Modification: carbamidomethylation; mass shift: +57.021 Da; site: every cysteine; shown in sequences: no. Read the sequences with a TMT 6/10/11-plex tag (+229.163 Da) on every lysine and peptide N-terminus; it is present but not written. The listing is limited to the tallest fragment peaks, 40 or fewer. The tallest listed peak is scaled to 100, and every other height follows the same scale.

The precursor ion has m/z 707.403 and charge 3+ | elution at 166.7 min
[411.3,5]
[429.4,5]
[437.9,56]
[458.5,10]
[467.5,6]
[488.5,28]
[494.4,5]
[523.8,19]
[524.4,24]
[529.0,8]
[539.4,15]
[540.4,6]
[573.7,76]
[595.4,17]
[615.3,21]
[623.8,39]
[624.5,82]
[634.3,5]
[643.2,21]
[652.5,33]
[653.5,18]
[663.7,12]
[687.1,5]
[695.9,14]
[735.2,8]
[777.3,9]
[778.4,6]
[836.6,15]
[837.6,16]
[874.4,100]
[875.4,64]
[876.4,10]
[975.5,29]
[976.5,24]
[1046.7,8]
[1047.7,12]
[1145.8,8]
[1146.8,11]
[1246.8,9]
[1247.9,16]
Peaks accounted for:
777.3: y7
874.4: y8
437.9: y8^2+
975.5: y9
488.5: y9^2+
643.2: y12^2+
735.2: y14^2+
539.4: b3
652.5: b4
836.6: b6
467.5: b7^2+
1046.7: b8
523.8: b8^2+
1145.8: b9
573.7: b9^2+
1246.8: b10
623.8: b10^2+
615.3: y5-H2O
540.4: b3 iso1
653.5: b4 iso1
778.4: y7 iso1
875.4: y8 iso1
Peptide call: PLVLPSPLVTPGSNSQER, 90%
Modifications: only the fixed ones; Chemical formula: C91[13C]4H159N24[15N]O29; Bond coverage: 8 of 17; Measured neutral mass: 2119.187 Da; Order taken from the database: P1-V3, P5-S6, G12-R18

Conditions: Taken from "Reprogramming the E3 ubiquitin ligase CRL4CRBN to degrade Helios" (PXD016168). The biological source of the sample is Homo sapiens. Recorded for this sample: run type: fraction series; strain: Jurkat; material: cells; health: T-cell acute lymphoblastic leukemia cell line; time: 4 hours; tmt channels: vehicle (DMSO) x3, ALV1 1 µM, ALV2 1 µM; fraction: 7. Peptides were generated by digestion with trypsin. The instrument in this experiment was Orbitrap Fusion Lumos; ions were fragmented by CID. Low-resolution MS/MS; allow 0.5 m/z on fragment masses.